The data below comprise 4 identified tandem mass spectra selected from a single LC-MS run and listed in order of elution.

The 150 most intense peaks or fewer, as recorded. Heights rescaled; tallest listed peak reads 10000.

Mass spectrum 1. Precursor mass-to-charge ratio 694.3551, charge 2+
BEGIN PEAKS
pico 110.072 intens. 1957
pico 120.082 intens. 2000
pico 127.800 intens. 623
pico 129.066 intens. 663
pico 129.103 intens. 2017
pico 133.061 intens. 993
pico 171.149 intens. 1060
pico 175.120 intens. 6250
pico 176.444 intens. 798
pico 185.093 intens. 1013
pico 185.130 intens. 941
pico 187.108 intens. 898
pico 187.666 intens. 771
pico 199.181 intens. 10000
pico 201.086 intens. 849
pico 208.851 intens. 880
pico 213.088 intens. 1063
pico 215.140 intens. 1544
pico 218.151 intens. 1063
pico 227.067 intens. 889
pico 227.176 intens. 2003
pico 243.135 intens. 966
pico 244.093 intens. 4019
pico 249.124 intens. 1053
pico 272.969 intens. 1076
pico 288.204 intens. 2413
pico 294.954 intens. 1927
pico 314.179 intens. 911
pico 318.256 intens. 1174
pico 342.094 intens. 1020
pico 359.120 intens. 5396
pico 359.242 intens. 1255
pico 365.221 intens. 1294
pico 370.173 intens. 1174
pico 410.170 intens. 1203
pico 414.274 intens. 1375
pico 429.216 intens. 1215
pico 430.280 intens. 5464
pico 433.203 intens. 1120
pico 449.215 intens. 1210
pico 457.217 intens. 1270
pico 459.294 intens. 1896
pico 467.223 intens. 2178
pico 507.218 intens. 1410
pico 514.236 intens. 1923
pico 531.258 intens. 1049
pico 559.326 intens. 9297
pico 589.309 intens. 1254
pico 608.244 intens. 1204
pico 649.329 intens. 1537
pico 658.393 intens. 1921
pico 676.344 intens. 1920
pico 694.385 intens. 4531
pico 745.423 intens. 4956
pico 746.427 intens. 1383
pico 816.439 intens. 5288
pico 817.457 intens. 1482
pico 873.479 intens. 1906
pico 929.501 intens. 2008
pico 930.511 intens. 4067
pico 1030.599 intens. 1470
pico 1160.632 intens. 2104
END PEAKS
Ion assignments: 175.120 y1, 288.204 y2, 359.242 y3, 430.280 y4, 559.326 y5, 658.393 y6, 745.423 y7, 873.479 y8, 930.511 y9, 746.427 y7+i
Potential peptides: {"[+42.0106]-RMQGQSVEAALR": "90%"}

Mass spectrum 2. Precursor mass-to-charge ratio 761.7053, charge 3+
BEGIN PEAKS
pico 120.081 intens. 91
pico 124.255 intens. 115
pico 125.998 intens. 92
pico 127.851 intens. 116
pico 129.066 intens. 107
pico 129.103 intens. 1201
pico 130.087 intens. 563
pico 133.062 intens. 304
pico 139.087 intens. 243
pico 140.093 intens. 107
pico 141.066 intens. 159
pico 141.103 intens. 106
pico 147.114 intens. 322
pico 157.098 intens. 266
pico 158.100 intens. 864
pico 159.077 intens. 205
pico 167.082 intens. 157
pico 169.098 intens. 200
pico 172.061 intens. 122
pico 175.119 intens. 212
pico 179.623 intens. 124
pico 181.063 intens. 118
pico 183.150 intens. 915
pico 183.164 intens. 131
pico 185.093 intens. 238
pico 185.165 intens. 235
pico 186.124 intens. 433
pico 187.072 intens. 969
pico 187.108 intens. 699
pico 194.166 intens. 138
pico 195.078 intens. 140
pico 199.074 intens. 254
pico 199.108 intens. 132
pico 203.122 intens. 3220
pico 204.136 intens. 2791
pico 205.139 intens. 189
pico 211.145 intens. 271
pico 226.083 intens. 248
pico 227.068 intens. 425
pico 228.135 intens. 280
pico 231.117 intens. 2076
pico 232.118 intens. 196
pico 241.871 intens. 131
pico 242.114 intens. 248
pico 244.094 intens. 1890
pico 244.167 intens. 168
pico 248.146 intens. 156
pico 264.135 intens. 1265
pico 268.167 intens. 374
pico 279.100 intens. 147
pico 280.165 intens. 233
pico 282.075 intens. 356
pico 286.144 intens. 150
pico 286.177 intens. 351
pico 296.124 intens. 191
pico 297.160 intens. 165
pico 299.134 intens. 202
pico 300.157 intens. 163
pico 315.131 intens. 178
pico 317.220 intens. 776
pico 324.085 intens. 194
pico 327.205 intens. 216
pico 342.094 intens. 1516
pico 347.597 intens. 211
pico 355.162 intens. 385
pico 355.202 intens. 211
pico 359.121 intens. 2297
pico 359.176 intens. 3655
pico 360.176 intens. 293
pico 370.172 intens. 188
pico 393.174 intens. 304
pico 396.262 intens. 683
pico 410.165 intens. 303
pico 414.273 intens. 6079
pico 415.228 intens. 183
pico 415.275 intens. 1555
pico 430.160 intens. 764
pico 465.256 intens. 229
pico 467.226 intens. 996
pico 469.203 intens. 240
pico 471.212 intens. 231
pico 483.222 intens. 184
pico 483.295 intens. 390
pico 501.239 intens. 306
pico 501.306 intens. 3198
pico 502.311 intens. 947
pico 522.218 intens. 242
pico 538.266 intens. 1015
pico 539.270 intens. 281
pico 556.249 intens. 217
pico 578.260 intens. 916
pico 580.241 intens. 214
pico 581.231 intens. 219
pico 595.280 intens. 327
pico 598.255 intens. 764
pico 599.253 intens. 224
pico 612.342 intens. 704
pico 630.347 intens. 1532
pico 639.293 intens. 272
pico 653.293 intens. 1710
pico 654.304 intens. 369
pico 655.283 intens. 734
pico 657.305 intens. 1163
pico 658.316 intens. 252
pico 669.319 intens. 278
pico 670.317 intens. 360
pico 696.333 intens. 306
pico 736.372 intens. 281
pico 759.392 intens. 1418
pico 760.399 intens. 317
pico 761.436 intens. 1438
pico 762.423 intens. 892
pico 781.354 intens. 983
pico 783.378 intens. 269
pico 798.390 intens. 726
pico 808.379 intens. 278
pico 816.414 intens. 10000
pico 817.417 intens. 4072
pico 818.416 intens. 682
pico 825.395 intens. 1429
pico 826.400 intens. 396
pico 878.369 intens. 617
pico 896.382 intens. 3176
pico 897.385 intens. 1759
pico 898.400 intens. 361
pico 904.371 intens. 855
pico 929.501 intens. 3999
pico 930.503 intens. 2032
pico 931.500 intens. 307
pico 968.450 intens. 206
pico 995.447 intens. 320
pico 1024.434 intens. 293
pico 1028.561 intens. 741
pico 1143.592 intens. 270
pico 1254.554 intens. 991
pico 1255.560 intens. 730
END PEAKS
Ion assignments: 147.114 y1, 204.136 y2, 317.220 y3, 414.273 y4, 501.306 y5, 630.347 y6, 759.392 y7, 816.414 y8, 929.501 y9, 465.256 y9^2, 1028.561 y10, 1143.592 y11, 231.117 b2, 359.176 b3, 657.305 b7, 825.395 b9, 1254.554 b13, 129.103 y1-18, 130.087 y1-17, 186.124 y2-18, 187.108 y2-17, 396.262 y4-18, 483.295 y5-18, 612.342 y6-18, 639.293 b7-18, 808.379 b9-17, 203.122 a2, 141.103 PA-28 internal, 157.098 PS-28 internal, 159.077 AD-28 internal, 167.082 PS-18 internal, 169.098 PA internal, 183.150 PL-28 internal, 185.093 PS internal, 187.072 AD internal, 211.145 PL internal, 228.135 VQ internal, 242.114 PSG internal, 244.094 DQ internal, 268.167 PLG internal, 299.134 PSGG internal, 300.157 LGE internal, 315.131 ADQ internal, 355.162 PAAD internal, 355.202 SPLG internal, 359.121 DQD internal, 370.172 QPSG internal, 430.160 ADQD internal, 467.226 PSGGPA internal, 483.222 PAADQ internal, 205.139 y2+i, 232.118 b2+i, 415.275 y4+i, 502.311 y5+i, 760.399 y7+i, 817.417 y8+i, 818.416 y8+2i, 826.400 b9+i, 930.503 y9+i, 931.500 y9+2i, 1255.560 b13+i
Potential peptides: {"MVQPSGGPAADQDVLGEESPLGK via the M+1 peak": "90%"}

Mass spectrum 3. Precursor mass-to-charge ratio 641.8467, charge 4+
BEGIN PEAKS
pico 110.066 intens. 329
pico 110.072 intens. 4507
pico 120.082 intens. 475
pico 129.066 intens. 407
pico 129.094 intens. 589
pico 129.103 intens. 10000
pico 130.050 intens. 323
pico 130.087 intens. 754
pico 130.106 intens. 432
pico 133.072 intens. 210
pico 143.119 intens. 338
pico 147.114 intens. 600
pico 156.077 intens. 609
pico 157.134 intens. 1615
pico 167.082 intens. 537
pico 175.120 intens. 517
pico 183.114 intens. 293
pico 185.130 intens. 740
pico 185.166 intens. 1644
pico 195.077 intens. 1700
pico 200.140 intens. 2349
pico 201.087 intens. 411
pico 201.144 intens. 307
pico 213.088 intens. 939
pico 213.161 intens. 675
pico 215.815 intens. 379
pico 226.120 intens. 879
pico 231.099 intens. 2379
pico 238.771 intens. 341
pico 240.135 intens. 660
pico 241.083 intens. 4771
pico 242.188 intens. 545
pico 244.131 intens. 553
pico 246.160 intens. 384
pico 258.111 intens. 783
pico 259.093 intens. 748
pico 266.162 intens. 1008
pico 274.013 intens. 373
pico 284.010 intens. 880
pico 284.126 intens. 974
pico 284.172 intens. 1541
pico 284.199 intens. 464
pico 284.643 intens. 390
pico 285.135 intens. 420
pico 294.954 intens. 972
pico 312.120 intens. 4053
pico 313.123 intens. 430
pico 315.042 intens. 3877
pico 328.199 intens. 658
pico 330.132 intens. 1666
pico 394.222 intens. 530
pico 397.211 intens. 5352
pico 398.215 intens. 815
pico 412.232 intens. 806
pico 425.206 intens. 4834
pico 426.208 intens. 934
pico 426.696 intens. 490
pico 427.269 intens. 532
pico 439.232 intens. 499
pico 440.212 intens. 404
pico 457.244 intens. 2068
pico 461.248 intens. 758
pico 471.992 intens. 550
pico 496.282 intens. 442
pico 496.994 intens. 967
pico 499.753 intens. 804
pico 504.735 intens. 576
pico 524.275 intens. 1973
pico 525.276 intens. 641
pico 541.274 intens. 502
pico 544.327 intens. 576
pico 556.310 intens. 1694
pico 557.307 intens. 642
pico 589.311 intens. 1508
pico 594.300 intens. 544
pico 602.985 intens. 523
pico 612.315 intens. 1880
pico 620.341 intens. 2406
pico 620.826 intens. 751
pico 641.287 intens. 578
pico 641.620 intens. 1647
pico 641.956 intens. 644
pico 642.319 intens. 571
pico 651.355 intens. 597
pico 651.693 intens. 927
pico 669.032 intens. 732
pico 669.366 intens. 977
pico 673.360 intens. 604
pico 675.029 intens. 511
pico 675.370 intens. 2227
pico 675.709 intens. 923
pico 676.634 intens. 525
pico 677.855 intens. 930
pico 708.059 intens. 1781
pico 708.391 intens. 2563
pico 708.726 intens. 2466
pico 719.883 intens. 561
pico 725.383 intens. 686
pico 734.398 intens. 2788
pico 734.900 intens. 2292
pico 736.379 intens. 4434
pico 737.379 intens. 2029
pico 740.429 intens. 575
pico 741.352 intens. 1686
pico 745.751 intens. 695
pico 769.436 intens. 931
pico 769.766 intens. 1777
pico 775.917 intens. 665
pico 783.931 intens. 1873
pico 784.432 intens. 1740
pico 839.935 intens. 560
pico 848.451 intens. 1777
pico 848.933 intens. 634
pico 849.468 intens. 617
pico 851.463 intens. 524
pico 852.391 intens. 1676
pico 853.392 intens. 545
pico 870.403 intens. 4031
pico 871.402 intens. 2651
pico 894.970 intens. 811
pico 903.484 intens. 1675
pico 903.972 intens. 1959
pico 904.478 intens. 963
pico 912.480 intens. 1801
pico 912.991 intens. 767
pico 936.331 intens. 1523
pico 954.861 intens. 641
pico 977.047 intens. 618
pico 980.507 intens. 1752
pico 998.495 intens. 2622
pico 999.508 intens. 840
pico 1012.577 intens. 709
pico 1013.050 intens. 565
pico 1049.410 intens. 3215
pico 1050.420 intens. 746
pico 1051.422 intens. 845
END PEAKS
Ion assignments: 147.114 y1, 284.172 y2, 412.232 y3, 541.274 y4, 612.315 y5, 741.352 y6, 870.403 y7, 998.495 y8, 620.341 y10^2, 677.855 y11^2, 734.398 y12^2, 848.451 y14^2, 912.480 y15^2, 651.355 y16^3, 675.029 y17^3, 708.059 y18^3, 745.751 y19^3, 769.436 y20^3, 259.093 b2, 330.132 b3, 651.693 b17^3, 675.370 b18^3, 129.103 y1-18, 130.087 y1-17, 266.162 y2-18, 394.222 y3-18, 594.300 y5-18, 852.391 y7-18, 426.696 y7-18^2, 725.383 y12-18^2, 839.935 y14-17^2, 903.484 y15-18^2, 903.972 y15-17^2, 241.083 b2-18, 312.120 b3-18, 425.206 b4-18, 524.275 b5-18, 851.463 b8-18, 980.507 b9-18, 231.099 a2, 157.134 AL-28 internal, 185.130 AL internal, 185.166 LV-28 internal, 200.140 AK internal, 201.087 EA internal, 213.161 LV internal, 242.188 KL internal, 244.131 DK internal, 258.111 QE internal, 284.199 ALV internal, 328.199 AKQ internal, 427.269 VAKQ internal, 457.244 AKQE internal, 110.072 imm(H), 130.106 y1-18+i, 201.144 AK internal+i, 313.123 b3-18+i, 426.208 b4-18+i, 525.276 b5-18+i, 675.709 b18^3+i, 708.391 y18^3+i, 708.726 y18^3+2i, 734.900 y12^2+i, 769.766 y20^3+i, 853.392 y7-18+i, 871.402 y7+i, 904.478 y15-17^2+i
Potential peptides: {"EEALVAKQEVIDKLKEEAEQHK": "99%"}

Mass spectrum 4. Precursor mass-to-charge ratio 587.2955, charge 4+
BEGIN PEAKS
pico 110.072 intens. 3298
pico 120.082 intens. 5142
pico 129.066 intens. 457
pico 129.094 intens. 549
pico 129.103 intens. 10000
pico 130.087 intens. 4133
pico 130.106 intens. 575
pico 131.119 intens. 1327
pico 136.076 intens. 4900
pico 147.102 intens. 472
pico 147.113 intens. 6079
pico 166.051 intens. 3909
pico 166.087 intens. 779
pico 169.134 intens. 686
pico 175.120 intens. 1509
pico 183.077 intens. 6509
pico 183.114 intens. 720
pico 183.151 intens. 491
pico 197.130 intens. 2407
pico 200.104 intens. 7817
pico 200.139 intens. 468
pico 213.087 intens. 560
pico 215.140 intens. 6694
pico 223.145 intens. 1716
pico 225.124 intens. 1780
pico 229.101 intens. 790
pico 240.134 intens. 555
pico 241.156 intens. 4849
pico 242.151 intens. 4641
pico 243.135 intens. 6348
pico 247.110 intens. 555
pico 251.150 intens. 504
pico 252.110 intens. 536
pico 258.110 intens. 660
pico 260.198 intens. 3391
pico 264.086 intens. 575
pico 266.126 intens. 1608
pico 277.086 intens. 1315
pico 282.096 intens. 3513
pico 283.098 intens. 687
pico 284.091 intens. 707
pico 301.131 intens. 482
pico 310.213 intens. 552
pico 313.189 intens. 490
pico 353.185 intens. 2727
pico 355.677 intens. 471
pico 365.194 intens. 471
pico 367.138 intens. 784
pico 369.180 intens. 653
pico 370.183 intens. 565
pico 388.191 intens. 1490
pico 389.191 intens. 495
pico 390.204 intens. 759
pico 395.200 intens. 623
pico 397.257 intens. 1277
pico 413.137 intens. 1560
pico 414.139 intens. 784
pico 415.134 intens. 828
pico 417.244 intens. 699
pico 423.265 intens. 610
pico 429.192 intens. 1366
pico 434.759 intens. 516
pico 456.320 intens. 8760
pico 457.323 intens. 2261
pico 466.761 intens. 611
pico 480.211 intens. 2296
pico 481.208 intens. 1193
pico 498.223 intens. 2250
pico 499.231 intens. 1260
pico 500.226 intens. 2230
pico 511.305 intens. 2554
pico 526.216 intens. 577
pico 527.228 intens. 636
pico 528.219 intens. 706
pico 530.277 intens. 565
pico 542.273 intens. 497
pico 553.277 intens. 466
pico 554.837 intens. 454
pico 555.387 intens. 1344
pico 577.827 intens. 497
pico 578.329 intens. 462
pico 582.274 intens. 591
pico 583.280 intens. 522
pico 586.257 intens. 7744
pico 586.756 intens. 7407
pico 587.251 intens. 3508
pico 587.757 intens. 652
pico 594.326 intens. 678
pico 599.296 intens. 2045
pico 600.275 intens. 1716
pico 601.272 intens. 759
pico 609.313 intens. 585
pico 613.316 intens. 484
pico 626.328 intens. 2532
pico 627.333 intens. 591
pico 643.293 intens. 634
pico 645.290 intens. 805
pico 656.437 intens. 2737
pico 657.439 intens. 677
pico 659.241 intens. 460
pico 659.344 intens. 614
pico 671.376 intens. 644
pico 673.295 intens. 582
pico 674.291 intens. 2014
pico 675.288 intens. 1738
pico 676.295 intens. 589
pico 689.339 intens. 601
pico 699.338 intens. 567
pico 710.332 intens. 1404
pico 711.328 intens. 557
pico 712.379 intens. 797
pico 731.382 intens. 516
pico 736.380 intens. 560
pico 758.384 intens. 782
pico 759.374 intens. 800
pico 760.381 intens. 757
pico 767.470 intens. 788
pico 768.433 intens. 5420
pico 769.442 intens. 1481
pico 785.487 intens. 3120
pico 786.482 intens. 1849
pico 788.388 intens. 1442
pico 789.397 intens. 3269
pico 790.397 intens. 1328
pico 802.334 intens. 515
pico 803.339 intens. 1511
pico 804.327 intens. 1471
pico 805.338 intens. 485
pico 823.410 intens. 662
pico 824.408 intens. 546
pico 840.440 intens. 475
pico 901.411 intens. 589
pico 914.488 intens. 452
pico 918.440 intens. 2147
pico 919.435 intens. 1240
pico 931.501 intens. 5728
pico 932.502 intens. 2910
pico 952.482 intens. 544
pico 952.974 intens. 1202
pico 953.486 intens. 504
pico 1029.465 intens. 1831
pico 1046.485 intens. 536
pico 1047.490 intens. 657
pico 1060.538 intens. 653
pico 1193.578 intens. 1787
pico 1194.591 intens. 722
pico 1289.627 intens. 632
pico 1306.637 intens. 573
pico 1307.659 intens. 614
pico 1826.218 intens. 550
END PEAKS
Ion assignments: 147.113 y1, 260.198 y2, 397.257 y3, 511.305 y4, 626.328 y5, 789.397 y6, 395.200 y6^2, 918.440 y7, 1046.485 y8, 1193.578 y9, 1306.637 y10, 952.974 y15^2, 200.104 b2, 313.189 b3, 129.103 y1-18, 130.087 y1-17, 901.411 y7-17, 1029.465 y8-17, 1289.627 y10-17, 183.077 b2-17, 594.326 b6-18, 758.384 b7-17, 365.194 NHI internal, 367.138 DNH internal, 429.192 YHQ internal, 500.226 AYHQ internal, 542.273 YHQL internal, 110.072 imm(H), 120.082 imm(F), 136.076 imm(Y), 130.106 y1-18+i, 627.333 y5+i, 790.397 y6+i, 919.435 y7+i, 1047.490 y8+i, 1194.591 y9+i
Potential peptides: {"AQLQ[+0.9840]VAYHQLFQEYDNHIK": "90%", "AQLQVAYHQ[+0.9840]LFQEYDNHIK": "5%"}
Too few site-determining ions to place the modification firmly.

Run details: Sample: Homo sapiens. Frag. method: HCD.